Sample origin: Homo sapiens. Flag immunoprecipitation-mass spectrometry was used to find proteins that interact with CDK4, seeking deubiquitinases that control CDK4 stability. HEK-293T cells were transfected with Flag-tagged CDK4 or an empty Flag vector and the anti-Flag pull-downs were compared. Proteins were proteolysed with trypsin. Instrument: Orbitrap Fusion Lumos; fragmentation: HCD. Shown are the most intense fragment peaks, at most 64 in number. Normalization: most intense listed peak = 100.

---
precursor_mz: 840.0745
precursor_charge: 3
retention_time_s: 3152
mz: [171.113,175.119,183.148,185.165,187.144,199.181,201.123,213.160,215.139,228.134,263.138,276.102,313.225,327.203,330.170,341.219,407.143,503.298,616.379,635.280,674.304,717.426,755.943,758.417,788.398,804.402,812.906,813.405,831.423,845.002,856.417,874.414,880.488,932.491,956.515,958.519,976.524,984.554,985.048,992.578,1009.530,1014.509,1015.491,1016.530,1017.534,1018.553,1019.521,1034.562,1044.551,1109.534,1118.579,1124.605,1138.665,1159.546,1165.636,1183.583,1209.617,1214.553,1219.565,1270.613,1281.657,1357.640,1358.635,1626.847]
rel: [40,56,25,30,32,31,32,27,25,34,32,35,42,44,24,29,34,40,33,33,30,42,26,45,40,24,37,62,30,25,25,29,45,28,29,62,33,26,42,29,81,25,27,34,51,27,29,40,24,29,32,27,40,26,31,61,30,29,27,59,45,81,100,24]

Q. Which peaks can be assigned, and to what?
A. y1 at 175.119 | y4 at 503.298 | y5 at 616.379 | y6 at 717.426 | y14-NH3(2+) at 804.402 | y14(2+) at 812.906 | y14(2+) 13C at 813.405 | y15(2+) at 856.417 | y7 at 880.488 | y8 at 1009.530 | y9 at 1183.583 | y10 at 1270.613 | y11 at 1357.640 | y11 13C at 1358.635

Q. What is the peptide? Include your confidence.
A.
- TC[Carbamidomethyl]M[Oxidation]IATISPGISSC[Propionamide]EYTLNTLR: fairly high

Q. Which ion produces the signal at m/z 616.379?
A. m/z 616.379 is assigned as y5, that is, the last 5 residues (LNTLR), charge 1+.